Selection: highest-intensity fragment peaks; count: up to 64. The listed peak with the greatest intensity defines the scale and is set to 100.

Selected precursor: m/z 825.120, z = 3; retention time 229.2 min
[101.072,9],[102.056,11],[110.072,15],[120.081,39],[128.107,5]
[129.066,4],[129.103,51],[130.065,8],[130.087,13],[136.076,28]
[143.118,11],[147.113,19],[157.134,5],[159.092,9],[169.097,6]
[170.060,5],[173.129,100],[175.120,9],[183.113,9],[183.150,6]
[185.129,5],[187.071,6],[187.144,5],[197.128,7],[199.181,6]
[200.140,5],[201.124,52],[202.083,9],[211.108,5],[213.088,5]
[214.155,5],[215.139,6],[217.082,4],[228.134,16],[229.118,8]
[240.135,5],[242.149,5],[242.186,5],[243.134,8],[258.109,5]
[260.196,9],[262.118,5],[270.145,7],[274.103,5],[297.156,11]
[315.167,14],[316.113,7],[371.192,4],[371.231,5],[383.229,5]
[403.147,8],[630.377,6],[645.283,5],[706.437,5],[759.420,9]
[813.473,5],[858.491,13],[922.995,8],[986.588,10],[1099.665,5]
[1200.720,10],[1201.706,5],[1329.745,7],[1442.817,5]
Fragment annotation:
* 101.072 = Imm-Q
* 102.056 = Imm-E
* 129.103 = y1-H2O
* 130.087 = y1-NH3
* 147.113 = y1
* 173.129 = a2
* 183.113 = b2-H2O
* 201.124 = b2
* 242.186 = y2-H2O
* 260.196 = y2
* 274.103 = int. SGE
* 297.156 = int. LNS-H2O
* 315.167 = int. LNS
* 316.113 = int. GEE
* 371.192 = int. LEQ
* 371.231 = y3-NH3
* 403.147 = int. SGEE
* 630.377 = y5
* 759.420 = y6
* 858.491 = y7
* 922.995 = y16++
* 986.588 = y8
* 1099.665 = y9
* 1200.720 = y10
* 1329.745 = y11
Proposed peptides:
1. SILNSLSGEELETLKVELEQLK isolated at M+1 (0.85)
Mods: none
Intensity explained: 57%
From protein: Protein FAM114A2 (FAM114A2, Q9NRY5)
Position in protein: 266-287
Species: Homo sapiens

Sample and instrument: Taxonomy: Homo sapiens. Conditions of this sample: material: peripheral blood mononuclear cells; treatment: untreated control; extract: cytoplasmic proteins; method: LC-MS/MS, Q Exactive. Protease for the digest: trypsin. Fragmentation was carried out by HCD.